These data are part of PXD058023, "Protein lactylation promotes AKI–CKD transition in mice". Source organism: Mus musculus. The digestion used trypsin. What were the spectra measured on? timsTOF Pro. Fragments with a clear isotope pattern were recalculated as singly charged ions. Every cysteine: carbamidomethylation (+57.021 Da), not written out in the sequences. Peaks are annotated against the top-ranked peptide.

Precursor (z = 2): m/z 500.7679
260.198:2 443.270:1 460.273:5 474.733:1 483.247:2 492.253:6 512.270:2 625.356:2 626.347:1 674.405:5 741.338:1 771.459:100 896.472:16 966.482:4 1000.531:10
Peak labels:
y(2) 260.198
y(4) 460.273
p-17^2 492.253
internal-PK[hydroxyisobutyryl]EA 512.270
internal-PK[hydroxyisobutyryl]EAL 625.356
y(5) 674.405
b(6) 741.338
y(6) 771.459
p 1000.531
Proposed sequence: DNPK[hydroxyisobutyryl]EALK 90%
Monoisotopic mass: 999.5237 Da
Mass error: -2.4 ppm
Bonds covered: 4 of 7
Organism: Mus musculus